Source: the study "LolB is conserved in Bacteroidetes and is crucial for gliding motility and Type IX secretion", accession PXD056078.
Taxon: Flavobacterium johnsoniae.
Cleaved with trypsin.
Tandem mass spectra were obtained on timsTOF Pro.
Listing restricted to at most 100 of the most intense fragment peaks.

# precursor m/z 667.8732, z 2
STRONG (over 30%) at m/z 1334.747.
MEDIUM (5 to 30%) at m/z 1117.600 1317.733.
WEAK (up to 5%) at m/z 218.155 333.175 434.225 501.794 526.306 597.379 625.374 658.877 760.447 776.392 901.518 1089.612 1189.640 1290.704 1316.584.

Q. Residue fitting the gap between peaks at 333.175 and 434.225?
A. Gap of 101.050 observed, consistent with residue mass 101.048 for threonine (T).

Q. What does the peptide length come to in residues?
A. Residue count: 11.

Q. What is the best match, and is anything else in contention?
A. QRLQVYLTDAK [secure]

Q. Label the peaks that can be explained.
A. y3 at 333.175; y4 at 434.225; b4 at 526.306; b5 at 625.374; b7 at 901.518; b8++ at 501.794; b9 at 1117.600; y10-NH3 at 1189.640; a5 at 597.379; precursor-H2O++ at 658.877

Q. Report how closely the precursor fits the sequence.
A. Theory gives m/z 667.8750; the error is then -2.7 ppm.

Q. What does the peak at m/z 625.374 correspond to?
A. The peak at m/z 625.374 belongs to b5, i.e. the first 5 residues (QRLQV), charge 1+.

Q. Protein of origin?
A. Putative porin (SAMN05444388_11364, A0A1M5UA42), residues 239 to 249.